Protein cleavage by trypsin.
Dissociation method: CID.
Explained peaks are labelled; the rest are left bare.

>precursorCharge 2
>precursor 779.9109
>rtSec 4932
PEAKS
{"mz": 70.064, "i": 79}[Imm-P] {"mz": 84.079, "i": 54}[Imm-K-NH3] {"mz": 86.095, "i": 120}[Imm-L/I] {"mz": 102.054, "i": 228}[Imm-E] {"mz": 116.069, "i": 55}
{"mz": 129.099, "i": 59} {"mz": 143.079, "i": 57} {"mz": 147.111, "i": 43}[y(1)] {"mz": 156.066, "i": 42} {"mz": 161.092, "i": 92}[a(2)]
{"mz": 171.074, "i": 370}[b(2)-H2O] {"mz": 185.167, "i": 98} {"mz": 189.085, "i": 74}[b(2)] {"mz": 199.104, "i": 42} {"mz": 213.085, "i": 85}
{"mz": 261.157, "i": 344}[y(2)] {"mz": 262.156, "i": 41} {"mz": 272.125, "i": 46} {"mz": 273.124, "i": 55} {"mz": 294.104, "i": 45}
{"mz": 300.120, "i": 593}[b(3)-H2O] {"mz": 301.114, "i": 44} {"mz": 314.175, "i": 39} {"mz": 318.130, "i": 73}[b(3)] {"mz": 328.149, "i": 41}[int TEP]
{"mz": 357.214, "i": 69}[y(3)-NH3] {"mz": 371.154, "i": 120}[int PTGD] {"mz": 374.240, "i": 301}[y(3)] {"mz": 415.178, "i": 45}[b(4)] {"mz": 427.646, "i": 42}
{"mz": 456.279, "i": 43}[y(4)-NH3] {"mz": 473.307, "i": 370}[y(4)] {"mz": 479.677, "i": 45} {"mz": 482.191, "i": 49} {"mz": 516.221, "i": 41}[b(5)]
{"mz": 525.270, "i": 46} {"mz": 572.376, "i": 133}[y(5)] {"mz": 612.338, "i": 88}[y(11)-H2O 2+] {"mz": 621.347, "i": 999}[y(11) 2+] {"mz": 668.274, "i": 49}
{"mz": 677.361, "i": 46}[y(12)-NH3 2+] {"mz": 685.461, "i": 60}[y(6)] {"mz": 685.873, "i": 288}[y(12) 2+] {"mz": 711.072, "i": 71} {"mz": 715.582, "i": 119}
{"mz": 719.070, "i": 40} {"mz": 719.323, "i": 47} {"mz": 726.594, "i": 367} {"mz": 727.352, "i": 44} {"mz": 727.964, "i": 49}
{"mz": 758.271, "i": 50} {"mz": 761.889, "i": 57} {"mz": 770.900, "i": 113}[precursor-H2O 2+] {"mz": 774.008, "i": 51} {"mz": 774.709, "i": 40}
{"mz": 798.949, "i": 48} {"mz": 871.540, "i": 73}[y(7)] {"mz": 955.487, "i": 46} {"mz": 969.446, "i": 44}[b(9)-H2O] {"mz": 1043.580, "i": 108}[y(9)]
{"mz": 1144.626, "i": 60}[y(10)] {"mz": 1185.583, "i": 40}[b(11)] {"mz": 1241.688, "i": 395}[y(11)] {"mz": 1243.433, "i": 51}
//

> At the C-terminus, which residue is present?
Lysine, i.e. K.

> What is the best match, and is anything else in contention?
STEPTGDWLVVLNK
How sure: 99%

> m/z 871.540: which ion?
You are looking at y(7) at m/z 871.540, which corresponds to the last 7 residues (WLVVLNK), charge 1+.

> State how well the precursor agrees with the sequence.
Error +2.2 ppm vs. calculated m/z 779.9092.